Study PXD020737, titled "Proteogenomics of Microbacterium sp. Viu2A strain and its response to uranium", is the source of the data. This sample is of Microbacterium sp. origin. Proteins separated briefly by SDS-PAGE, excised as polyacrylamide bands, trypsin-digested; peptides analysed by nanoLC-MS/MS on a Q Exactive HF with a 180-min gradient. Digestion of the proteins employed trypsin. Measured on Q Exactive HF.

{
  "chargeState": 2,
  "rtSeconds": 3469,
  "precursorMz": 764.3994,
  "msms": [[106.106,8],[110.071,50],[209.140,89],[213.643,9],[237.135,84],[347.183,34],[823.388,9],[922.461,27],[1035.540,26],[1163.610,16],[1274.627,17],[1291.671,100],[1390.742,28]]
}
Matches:
- HVQQLVEENYLR | fair
- HVQQLVQEDYLR | speculative
Different peptides fit this precursor.
Matched peaks for the first candidate: [(110.07, "immonium H"), (209.14, "a2"), (237.14, "b2"), (347.18, "b3-H2O"), (823.39, "y6"), (922.46, "y7"), (1035.54, "y8"), (1163.61, "y9"), (1274.63, "y10-NH3"), (1291.67, "y10"), (1390.74, "y11")]